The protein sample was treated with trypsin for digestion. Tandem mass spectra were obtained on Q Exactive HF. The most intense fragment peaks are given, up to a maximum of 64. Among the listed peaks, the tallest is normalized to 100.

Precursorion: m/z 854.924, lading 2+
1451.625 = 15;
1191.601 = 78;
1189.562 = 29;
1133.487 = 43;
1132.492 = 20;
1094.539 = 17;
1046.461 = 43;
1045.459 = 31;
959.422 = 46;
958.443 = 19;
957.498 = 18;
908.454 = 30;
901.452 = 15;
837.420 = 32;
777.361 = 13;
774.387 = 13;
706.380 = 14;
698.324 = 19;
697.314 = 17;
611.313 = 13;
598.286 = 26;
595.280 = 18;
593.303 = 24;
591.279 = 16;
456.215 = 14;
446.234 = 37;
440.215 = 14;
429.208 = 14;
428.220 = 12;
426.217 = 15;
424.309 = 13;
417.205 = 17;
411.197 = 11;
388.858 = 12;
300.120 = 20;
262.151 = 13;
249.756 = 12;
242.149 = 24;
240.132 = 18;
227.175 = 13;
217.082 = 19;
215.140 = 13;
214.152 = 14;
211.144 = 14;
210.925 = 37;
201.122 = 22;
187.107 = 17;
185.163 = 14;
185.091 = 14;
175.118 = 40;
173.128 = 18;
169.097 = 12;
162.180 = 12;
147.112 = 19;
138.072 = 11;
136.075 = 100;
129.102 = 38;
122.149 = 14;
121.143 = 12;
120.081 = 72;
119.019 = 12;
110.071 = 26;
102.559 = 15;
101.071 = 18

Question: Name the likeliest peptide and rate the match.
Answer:
1. VTTDTPWAMLFPSSR: very strong, 99%

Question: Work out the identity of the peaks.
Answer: 120.081: imm. F, 173.128: a2, 175.118: y1, 201.122: b2, 262.151: y2, 417.205: b4, 428.220: y4-H2O, 429.208: y4-NH3, 446.234: y4, 593.303: y5, 706.380: y6, 837.420: y7, 908.454: y8, 1094.539: y9, 1191.601: y10